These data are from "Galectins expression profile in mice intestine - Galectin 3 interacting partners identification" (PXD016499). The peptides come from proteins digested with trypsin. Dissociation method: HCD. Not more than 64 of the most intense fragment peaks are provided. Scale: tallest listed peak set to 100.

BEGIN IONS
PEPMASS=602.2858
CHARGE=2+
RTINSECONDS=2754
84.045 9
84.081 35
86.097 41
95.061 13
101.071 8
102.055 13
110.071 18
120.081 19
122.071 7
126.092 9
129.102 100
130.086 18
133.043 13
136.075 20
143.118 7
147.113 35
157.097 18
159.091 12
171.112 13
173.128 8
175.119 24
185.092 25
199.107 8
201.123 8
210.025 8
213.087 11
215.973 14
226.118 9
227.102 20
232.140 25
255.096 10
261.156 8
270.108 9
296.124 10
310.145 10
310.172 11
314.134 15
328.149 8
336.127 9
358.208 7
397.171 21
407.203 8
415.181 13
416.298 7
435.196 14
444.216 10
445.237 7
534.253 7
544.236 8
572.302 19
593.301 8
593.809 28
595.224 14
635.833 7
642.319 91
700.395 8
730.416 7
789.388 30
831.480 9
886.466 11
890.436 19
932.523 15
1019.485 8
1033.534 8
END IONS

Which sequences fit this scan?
{"SPETFPTPDGR": "99%"}

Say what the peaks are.
84.05 imm. E-H2O; 102.06 imm. E; 120.08 imm. F; 157.10 a2; 175.12 y1; 185.09 b2; 232.14 y2; 270.11 int. PDG; 296.12 b3-H2O; 314.13 b3; 328.15 int. PET; 397.17 b4-H2O; 415.18 b4; 444.22 y4; 544.24 b5-H2O; 642.32 y6; 789.39 y7; 890.44 y8; 1019.49 y9

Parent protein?
Epiplakin (Eppk1, Q8R0W0), residues 1088 to 1098.

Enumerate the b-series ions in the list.
b2, b3 and b4.

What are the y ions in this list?
y1, y2, y4, y6, y7, y8 and y9.